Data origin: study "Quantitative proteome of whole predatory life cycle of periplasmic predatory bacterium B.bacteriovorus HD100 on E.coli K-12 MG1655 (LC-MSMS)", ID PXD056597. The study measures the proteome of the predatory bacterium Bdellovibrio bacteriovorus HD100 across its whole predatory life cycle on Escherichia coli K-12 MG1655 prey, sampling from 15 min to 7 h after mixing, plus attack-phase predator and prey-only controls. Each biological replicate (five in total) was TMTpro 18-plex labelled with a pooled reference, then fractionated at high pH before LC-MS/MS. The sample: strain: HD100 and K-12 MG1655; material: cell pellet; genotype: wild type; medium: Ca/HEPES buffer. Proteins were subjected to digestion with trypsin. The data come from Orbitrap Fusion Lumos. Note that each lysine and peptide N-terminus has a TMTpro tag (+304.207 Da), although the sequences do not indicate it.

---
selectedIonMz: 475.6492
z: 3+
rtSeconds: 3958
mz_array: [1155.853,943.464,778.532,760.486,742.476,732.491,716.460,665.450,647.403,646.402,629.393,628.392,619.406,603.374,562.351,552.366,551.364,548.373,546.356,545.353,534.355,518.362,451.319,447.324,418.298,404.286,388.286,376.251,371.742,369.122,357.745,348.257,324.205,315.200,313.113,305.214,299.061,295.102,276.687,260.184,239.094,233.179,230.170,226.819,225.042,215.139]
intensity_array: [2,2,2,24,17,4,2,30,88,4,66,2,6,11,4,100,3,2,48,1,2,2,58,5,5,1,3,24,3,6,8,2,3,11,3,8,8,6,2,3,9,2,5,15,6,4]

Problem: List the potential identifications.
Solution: {"AVATIITK": "secure, 99%"}

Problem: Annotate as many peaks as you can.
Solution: 215.139 (internal TI) | 276.687 (y2^2) | 305.214 (whole tag) | 348.257 (a1) | 376.251 (b1) | 447.324 (a2) | 451.319 (y1) | 518.362 (a3) | 534.355 (y2-18) | 546.356 (b3) | 552.366 (y2) | 619.406 (a4) | 629.393 (b4-18) | 647.403 (b4) | 665.450 (y3) | 732.491 (a5) | 742.476 (b5-18) | 760.486 (b5) | 778.532 (y4)

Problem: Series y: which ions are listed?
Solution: y1, y2, y3 and y4.

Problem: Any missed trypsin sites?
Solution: None present.